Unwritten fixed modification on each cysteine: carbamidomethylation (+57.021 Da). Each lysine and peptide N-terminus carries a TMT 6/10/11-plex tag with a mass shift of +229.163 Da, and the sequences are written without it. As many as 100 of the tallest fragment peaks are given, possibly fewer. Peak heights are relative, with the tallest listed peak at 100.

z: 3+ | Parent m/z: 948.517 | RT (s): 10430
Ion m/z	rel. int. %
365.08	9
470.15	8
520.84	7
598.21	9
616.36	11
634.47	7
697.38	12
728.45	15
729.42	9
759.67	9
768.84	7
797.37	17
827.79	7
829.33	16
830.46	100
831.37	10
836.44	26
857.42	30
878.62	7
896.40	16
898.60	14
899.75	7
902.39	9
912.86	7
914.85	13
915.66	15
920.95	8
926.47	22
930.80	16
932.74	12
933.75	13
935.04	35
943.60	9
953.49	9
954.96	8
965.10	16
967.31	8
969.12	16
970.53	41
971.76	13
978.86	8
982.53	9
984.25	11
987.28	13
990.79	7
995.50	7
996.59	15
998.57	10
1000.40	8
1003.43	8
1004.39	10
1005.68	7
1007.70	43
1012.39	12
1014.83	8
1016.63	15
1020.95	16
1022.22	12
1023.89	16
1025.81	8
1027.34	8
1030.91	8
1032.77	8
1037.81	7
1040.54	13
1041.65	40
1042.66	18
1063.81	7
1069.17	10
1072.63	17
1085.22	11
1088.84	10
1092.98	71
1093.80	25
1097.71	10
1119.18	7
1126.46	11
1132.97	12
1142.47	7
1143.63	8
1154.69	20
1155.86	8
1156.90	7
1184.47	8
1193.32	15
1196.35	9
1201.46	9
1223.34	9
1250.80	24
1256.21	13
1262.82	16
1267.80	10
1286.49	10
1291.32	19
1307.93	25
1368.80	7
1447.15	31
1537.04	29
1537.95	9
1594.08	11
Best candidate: AAAAGSGDLPPLGPATLLALCVQHSAR [99%]
Modified residues: only the fixed ones
Chemical formula: C121[13C]4H208N35[15N]O37S
Share of listed intensity explained: 33%
Bonds covered: 13 of 26
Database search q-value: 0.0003
Precursor neutral mass: 2842.529 Da
Labelled peaks:
| m/z | ion |
|---|---|
| 697.38 | y6 |
| 830.46 | b8 |
| 831.37 | b8 13C |
| 857.42 | y7 |
| 902.39 | b18++ or y17++ |
| 943.60 | b9 |
| 970.53 | y8 |
| 1007.70 | y19++ |
| 1041.65 | y9 |
| 1042.66 | y9 13C |
| 1154.69 | y10 |
| 1155.86 | y10 13C |
| 1201.46 | y24++ |
| 1250.80 | b12 |
| 1256.21 | b24++ |
| 1267.80 | y11 |
| 1307.93 | b13 |
| 1368.80 | y12 |
| 1537.04 | y14 |
| 1537.95 | y14 13C |
| 1594.08 | y15 |

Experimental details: This one is from Homo sapiens. The proteins were cleaved with trypsin. The mass spectrometer used was Orbitrap Fusion, with CID as the fragmentation method. Low-resolution MS/MS; allow 0.5 m/z on fragment masses.